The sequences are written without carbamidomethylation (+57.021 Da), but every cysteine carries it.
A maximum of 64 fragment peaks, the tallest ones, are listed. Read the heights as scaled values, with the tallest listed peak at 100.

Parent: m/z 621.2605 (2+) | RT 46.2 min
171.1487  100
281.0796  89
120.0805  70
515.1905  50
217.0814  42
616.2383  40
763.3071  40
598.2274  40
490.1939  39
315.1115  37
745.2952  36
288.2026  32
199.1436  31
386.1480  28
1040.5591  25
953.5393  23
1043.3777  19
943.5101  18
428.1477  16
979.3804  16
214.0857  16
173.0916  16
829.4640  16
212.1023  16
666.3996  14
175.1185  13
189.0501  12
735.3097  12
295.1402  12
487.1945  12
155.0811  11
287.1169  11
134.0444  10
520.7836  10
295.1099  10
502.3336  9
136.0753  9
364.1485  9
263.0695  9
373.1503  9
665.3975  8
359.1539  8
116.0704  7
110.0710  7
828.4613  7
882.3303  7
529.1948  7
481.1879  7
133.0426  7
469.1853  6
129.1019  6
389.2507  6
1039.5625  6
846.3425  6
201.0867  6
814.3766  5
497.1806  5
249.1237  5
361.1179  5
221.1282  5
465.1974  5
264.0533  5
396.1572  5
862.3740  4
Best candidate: VVPGCAETFM(+15.99)D, 0.99
Modifications: oxidation on M10
Molecular formula: C52H80N12O19S2
Precursor error: -3.2 ppm
Explained intensity: 52%
Bond coverage: 5 of 10
Neutral mass: 1240.506 Da
Cleavage: one end was not made by the enzyme
Order not shown by the fragments: P3-E7
Ions assigned:
134.0444,y1
281.0796,y2
428.1477,y3
529.1948,y4
1043.3777,y9
199.1436,b2
814.3766,b8
217.0814,y2-CH4SO
263.0695,y2-H2O
364.1485,y3-CH4SO
465.1974,y4-CH4SO
882.3303,y8-CH4SO
979.3804,y9-CH4SO
171.1487,a2
315.1115,PGC internal
361.1179,CAE internal
386.1480,PGCA internal
396.1572,TFM(+15.99) internal
515.1905,PGCAE internal
616.2383,PGCAET internal
120.0805,F immonium
133.0426,C(cam) immonium

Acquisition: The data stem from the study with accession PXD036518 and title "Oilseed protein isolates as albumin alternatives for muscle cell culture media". The sample: organism: Brassica napus; material: rapeseed protein isolate; extract: alkaline extraction, acid precipitation, soluble at pH 7.2, ultrafiltration 3 kDa. enzyme=trypsin. Fragmentation was carried out by HCD, with Orbitrap Exploris 480 as the instrument.